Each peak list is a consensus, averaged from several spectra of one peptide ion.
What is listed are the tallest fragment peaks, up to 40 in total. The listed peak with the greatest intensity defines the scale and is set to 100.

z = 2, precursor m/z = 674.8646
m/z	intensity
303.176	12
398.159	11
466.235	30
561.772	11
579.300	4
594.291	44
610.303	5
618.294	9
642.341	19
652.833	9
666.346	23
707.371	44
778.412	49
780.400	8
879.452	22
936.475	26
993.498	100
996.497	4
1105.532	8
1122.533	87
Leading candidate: LLEGGTAIQYGAR [99%]
Theoretical neutral mass: 1347.7147 Da
Bond coverage: 9 of 12
Stretches of unproven order: G11-R13
Matched peaks:
y10: 993.498
y11: 1122.533
y7: 778.412
y6: 707.371
y5: 594.291
y4: 466.235
y9: 936.475
prec-17^2: 666.346
y8: 879.452
b7: 642.341
y3: 303.176
y11^2: 561.772

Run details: Organism(s): Zea mays. Ions fragmented via CID.